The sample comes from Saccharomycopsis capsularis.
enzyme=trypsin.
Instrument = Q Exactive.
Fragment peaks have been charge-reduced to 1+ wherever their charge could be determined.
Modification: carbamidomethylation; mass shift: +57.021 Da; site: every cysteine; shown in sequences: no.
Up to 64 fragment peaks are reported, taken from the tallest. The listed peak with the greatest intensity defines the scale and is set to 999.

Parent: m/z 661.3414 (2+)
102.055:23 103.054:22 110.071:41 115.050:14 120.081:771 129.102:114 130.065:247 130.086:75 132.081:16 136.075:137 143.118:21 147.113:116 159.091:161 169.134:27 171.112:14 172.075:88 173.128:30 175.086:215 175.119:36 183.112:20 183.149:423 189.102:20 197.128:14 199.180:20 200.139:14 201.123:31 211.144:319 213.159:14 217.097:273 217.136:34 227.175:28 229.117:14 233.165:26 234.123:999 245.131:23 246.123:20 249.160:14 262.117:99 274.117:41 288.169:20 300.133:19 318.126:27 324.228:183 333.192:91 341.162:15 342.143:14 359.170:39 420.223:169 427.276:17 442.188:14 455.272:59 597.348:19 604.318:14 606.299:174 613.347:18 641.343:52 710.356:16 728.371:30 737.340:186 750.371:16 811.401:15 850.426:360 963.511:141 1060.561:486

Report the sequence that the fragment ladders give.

Precursor record: m/z 661.3414 | charge 2+ | neutral mass 1320.668 Da.

y series (read from the C-terminus; start 19.018, water plus a proton):
y1 147.113: +128.095 = K
y2 333.192: +186.079 = W
y3 420.223: +87.031 = S
y4 606.299: +186.076 = W
y5 737.340: +131.041 = M
y6 850.426: +113.086 = L/I
y7 963.511: +113.085 = L/I
y8 1060.561: +97.050 = P
Last y ion to MH+: 261.11 = possibly F + N (order not shown)

We read the b series from the N-terminus, starting from a proton (1.007):
b2 262.117: +261.110 = possibly F + N (order not shown)
b3 359.170: +97.053 = P

Together the steps give {261.110}PLLMWSWK, with each open stretch written as its mass. I and L are not distinguished.

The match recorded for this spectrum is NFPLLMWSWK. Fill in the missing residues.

- NF: calculated 261.111, observed 261.110
The whole peptide comes to 1320.669 Da, against 1320.668 measured.

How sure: 99%
Marked peaks: immonium F 120.081 | y1-H2O 129.102 | y1-NH3 130.086 | y1 147.113 | immonium W 159.091 | internal PL-CO 183.149 | internal LL-CO 199.180 | internal PL 211.144 | internal LM-CO 217.136 | internal LL 227.175 | a2 234.123 | internal LM 245.131 | internal WS-CO 246.123 | b2 262.117 | internal WS 274.117 | internal MW 318.126 | internal PLL 324.228 | y2 333.192 | b3-H2O 341.162 | b3-NH3 342.143 | b3 359.170 | y3 420.223 | y9 2+ 604.318 | y4 606.299 | internal PLLMW 641.343 | y5 737.340 | y6 850.426 | y7 963.511 | y8 1060.561